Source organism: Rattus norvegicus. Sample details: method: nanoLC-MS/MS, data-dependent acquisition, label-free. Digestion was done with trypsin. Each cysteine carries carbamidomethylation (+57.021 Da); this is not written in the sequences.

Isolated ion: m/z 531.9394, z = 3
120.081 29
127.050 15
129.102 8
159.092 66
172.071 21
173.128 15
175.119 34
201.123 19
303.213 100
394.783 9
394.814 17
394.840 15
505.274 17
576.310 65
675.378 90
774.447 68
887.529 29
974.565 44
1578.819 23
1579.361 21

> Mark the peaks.
303.213 [y2]; 675.378 [y6]; 774.447 [y7]; 159.092 [immonium W]; 576.310 [y5]; 974.565 [y9]; 175.119 [y1]; 887.529 [y8]; 120.081 [immonium F]; 172.071 [b2]; 201.123 [int. SI]; 505.274 [y4]; 173.128 [int. SI-CO]

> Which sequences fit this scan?
NGDWFSIVVASDKR
Estimated confidence: near certain, 99%

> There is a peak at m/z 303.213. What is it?
m/z 303.213 is y2: the last 2 residues (KR), charge 1+.